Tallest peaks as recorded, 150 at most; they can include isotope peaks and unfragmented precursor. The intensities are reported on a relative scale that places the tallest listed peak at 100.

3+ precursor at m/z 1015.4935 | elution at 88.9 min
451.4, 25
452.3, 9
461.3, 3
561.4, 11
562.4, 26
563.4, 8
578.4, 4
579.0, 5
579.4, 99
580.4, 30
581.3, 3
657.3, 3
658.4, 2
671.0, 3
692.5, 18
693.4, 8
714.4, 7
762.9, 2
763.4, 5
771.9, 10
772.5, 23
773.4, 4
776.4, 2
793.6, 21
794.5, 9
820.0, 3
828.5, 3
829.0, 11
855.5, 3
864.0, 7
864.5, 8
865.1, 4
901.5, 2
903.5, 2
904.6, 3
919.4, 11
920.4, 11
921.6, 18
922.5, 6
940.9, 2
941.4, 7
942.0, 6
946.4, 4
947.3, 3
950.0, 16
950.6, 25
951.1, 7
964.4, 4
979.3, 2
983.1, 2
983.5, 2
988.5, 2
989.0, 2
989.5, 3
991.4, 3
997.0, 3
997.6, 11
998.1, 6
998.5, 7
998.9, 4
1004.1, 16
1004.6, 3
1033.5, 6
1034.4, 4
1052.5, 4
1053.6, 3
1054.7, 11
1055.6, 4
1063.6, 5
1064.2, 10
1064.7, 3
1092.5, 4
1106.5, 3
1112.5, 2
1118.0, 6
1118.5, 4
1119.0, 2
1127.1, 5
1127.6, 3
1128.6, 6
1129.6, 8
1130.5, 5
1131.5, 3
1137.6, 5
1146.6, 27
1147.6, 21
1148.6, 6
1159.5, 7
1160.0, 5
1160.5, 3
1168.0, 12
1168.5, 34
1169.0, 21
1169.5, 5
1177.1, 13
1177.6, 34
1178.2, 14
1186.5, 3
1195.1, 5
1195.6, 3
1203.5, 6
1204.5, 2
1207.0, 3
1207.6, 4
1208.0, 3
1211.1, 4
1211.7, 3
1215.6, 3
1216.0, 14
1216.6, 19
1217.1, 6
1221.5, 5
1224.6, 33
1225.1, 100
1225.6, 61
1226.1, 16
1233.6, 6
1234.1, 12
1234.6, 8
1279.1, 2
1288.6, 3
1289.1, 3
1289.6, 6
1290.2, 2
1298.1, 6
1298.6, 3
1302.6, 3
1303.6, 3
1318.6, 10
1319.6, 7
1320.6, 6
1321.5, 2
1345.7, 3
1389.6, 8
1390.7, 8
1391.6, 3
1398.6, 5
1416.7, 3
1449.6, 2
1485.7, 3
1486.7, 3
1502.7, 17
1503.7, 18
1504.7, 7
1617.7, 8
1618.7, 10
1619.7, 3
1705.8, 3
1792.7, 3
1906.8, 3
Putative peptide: LLEDGEDFNLGDALDSSNSMQTIQK[+304.2071] - near certain, 99%
Mods: a TMTpro tag on K25; Molecular formula: C122[13C]7H207N31[15N]2O49S; Error: -1.0 ppm; Matched intensity: 41%; Species: Homo sapiens; Precursor neutral mass: 3043.459 Da
Peak identities:
m/z 451.4: y1
m/z 452.3: y1+i
m/z 561.4: y2-H2O
m/z 562.4: y2-NH3
m/z 563.4: y2-NH3+i
m/z 579.4: y2
m/z 580.4: y2+i
m/z 657.3: b6
m/z 692.5: y3
m/z 693.4: y3+i
m/z 771.9: y11(2+)
m/z 793.6: y4
m/z 794.5: y4+i
m/z 828.5: y12(2+)
m/z 904.6: y5-NH3
m/z 919.4: b8
m/z 921.6: y5
m/z 922.5: y5+i
m/z 950.0: y15(2+)
m/z 1033.5: b9
m/z 1034.4: b9+i
m/z 1054.7: y17-H2O(2+)
m/z 1063.6: y17(2+)
m/z 1129.6: b10-NH3
m/z 1130.5: b10-NH3+i
m/z 1146.6: b10
m/z 1147.6: b10+i
m/z 1168.0: b22-H2O(2+)
m/z 1177.1: b22(2+)
m/z 1186.5: b11-NH3
m/z 1203.5: b11
m/z 1204.5: b11+i
m/z 1224.6: b23-H2O(2+)
m/z 1318.6: b12
m/z 1319.6: b12+i
m/z 1389.6: b13
m/z 1390.7: b13+i
m/z 1502.7: b14
m/z 1503.7: b14+i

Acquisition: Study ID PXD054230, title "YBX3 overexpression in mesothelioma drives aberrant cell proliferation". Sample origin: Homo sapiens. Conditions of this sample: material: cultured cells; mixed conditions: mesothelioma patient-derived cell lines 7T, 8T, 13T and healthy primary control cells. Peptides were produced with trypsin as the protease. Fragmentation by CID; spectra measured on Orbitrap Fusion Lumos. Fragment masses are of low resolution, good to about 0.5 m/z.